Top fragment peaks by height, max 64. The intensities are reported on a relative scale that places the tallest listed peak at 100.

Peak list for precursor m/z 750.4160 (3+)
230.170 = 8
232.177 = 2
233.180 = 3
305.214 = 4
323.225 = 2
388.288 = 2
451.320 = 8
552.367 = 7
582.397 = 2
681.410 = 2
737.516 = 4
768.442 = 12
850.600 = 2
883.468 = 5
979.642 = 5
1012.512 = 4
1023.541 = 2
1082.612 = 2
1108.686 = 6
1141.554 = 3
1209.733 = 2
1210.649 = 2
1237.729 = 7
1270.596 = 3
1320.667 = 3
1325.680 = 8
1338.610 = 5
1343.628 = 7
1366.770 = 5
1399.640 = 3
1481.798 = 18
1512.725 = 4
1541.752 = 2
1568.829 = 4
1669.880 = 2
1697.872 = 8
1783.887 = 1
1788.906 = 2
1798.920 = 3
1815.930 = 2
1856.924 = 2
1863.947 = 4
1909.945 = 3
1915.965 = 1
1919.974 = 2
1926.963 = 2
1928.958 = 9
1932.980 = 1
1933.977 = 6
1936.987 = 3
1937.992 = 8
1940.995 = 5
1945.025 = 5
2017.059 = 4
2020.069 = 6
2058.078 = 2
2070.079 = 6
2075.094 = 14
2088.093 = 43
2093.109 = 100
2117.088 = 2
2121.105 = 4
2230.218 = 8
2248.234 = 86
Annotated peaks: 305.214 (intact tag) | 451.320 (y1) | 552.367 (y2) | 681.410 (y3) | 737.516 (b1) | 768.442 (y4) | 850.600 (b2) | 883.468 (y5) | 979.642 (b3) | 1012.512 (y6) | 1108.686 (b4) | 1141.554 (y7) | 1209.733 (a5) | 1237.729 (b5) | 1270.596 (y8) | 1366.770 (b6) | 1399.640 (y9) | 1481.798 (b7) | 1512.725 (y10) | 1568.829 (b8) | 1669.880 (a9) | 1697.872 (b9) | 1798.920 (b10)
Sequences that fit:
#1 (+304.21)-K(+304.21)LEEEEDSETK(+304.21) (almost certain)
Modified residues: a TMTpro tag on the N-terminus, a TMTpro tag on K1 and a TMTpro tag on K11 | Elemental formula: C78[13C]21H164N16[15N]6O35 | Share of listed intensity explained: 24% | Cleavages seen: 10 of 10 | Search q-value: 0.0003 | Residues the ladder does not order: none

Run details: The specimen is from Rattus norvegicus. enzyme=trypsin. The instrument was Q Exactive HF.